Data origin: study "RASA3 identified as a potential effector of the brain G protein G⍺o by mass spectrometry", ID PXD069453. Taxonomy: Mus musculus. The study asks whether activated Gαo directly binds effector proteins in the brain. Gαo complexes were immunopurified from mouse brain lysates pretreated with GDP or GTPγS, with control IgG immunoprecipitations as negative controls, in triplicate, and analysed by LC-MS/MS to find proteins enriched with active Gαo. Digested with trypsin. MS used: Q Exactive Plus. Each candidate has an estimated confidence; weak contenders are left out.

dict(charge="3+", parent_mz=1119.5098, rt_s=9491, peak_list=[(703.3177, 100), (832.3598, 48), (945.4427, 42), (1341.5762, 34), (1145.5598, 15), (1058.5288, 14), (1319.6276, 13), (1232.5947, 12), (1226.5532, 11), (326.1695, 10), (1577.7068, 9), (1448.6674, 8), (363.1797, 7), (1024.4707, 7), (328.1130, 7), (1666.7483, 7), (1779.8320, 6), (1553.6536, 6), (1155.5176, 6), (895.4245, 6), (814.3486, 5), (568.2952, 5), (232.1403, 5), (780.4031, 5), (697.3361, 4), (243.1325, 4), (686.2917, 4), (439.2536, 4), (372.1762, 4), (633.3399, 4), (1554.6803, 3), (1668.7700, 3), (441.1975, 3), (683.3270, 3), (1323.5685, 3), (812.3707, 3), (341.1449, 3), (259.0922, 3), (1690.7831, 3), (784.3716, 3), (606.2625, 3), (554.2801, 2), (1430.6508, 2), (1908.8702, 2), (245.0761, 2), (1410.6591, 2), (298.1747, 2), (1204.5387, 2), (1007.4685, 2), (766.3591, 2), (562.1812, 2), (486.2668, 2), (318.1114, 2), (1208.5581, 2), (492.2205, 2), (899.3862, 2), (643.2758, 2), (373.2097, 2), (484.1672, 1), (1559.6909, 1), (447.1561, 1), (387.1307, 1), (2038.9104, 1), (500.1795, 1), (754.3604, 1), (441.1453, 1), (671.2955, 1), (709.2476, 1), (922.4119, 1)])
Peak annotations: y2 at 232.1403; internal LE at 243.1325; internal DE at 245.0761; internal EE at 259.0922; internal MAD at 318.1114; internal PDL at 326.1695; internal DPD at 328.1130; internal EPN at 341.1449; y3 at 363.1797; internal LEE at 372.1762; internal PDLL at 439.2536; internal DPDL at 441.1975; internal DEMA at 447.1561; b4 at 486.2668; y4 at 492.2205; internal PDLLE at 568.2952; y5 at 606.2625; b5 at 633.3399; b11(2+) at 671.2955; y6-NH3 at 686.2917; internal PDLLEE at 697.3361; y6 at 703.3177; b6 at 780.4031; y7-H2O at 814.3486; y7 at 832.3598; b7 at 895.4245; y8 at 945.4427; b8 at 1024.4707; y9 at 1058.5288; y10 at 1145.5598; b9 at 1155.5176; b10 at 1226.5532; y11 at 1232.5947; y12 at 1319.6276; b11-H2O at 1323.5685; b11 at 1341.5762; y13-H2O at 1430.6508; y13 at 1448.6674; b13 at 1553.6536; b27-NH3(2+) at 1554.6803; y14-H2O at 1559.6909; y14 at 1577.7068; b14 at 1666.7483; y15 at 1690.7831; b15 at 1779.8320; b16 at 1908.8702
Proposed sequence: KTQQFFDEMADPDLLEESSSLLEPNEMGR
Assignment confidence: 0.99
Mods: none; Elemental formula: C143H222N36O53S2; Mass error: -4.4 ppm; Explained intensity: 91%; Backbone bonds with an ion: 23 of 28; Neutral mass: 3355.508 Da; Residues the ladder does not order: K1-Q4, P12-D13, G28-R29